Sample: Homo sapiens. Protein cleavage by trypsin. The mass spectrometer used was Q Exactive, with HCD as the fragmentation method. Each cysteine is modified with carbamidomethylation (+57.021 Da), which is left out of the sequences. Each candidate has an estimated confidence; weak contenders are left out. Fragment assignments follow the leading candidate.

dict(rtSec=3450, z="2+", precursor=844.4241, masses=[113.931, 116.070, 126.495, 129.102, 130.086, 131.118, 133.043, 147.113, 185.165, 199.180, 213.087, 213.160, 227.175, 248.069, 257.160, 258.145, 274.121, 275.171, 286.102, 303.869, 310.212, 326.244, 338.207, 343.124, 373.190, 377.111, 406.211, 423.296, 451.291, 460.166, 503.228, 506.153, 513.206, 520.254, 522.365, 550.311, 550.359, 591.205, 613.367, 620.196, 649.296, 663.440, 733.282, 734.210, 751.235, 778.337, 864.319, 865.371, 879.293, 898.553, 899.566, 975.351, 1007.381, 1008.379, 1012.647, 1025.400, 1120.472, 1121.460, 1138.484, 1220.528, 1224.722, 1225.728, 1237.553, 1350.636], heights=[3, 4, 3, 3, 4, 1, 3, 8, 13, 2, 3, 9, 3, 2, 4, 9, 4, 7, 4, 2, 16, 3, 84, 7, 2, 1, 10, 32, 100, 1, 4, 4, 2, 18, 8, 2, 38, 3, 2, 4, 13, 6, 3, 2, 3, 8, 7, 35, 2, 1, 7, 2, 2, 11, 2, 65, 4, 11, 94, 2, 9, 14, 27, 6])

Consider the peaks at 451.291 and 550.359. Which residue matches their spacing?
The difference is 99.068, which corresponds to valine (V), residue mass 99.068.

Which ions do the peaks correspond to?
y1-H2O+ = 129.102 | y1-NH3+ = 130.086 | imm. C(cam) = 133.043 | y1+ = 147.113 | int(LV-CO) = 185.165 | int(LI-CO) = 199.180 | int(LV) = 213.160 | int(LI) = 227.175 | int(CS) = 248.069 | y2-H2O+ = 257.160 | y2-NH3+ = 258.145 | int(LC) = 274.121 | y2+ = 275.171 | a3+ = 310.212 | int(ILV) = 326.244 | b3+ = 338.207 | int(VLC) = 373.190 | int(CSE) = 377.111 | y3+ = 406.211 | a4+ = 423.296 | b4+ = 451.291 | int(SEEN) = 460.166 | y4-NH3+ = 503.228 | int(CSEE) = 506.153 | y8++ = 513.206 | y4+ = 520.254 | a5+ = 522.365 | b5+ = 550.359 | y5+ = 649.296 | b6+ = 663.440 | y6+ = 778.337 | y7+ = 865.371 | y8-H2O+ = 1007.381 | y8-NH3+ = 1008.379 | y8+ = 1025.400 | y9-H2O+ = 1120.472 | y9-NH3+ = 1121.460 | y9+ = 1138.484 | y10-NH3+ = 1220.528 | y10+ = 1237.553 | y11+ = 1350.636

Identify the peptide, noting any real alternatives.
[Gln->pyro-Glu]-QLILVLCSEENMQK (almost certain)

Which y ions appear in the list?
y1, y2, y3, y4, y5, y6, y7, y8, y9, y10 and y11.

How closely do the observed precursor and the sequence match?
Expected m/z 844.4233; deviation +0.9 ppm.

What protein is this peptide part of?
Leucine-rich PPR motif-containing protein, mitochondrial (LRPPRC, P42704), residues 684 to 697.

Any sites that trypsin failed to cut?
Count: 0.